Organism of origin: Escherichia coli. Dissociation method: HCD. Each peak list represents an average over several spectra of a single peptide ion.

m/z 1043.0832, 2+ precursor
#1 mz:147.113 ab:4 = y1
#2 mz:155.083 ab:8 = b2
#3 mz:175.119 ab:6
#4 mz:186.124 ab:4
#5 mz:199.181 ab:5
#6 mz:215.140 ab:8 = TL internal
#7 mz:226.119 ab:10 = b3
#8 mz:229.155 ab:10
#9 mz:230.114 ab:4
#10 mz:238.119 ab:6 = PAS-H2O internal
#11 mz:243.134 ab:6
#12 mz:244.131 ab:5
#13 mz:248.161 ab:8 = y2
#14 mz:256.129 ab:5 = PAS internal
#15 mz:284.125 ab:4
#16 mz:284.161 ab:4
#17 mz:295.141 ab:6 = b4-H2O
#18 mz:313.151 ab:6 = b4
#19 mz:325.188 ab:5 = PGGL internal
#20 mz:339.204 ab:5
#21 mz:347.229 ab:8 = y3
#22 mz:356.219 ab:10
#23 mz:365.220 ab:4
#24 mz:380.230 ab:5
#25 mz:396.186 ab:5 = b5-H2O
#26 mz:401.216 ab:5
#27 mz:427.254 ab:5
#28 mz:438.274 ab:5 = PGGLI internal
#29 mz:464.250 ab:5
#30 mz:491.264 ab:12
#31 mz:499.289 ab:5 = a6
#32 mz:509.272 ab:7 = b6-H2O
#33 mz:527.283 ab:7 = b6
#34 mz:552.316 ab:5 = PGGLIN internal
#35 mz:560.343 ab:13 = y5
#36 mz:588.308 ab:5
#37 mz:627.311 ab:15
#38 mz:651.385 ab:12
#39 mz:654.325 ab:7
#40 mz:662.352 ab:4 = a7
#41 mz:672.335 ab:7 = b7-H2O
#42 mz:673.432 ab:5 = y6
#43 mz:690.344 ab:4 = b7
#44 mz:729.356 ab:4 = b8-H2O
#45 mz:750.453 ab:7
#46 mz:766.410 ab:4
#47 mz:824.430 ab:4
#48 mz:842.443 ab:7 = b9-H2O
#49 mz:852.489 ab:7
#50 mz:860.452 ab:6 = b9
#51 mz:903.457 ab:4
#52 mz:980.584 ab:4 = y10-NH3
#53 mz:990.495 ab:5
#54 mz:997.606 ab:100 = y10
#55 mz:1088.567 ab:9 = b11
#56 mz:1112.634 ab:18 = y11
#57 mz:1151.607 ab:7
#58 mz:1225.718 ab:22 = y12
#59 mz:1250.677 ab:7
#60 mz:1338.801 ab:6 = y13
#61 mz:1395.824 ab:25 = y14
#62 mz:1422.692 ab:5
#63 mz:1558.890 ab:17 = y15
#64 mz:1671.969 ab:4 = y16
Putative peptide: GPASTLYGILDPGGLINVVTK
Reliability: almost certain
Elemental formula: C95H157N23O29
Theoretical neutral mass: 2084.1518 Da
Cleavages seen: 15 of 20
Order taken from the database: G1-P2, P12-L15, N17-V18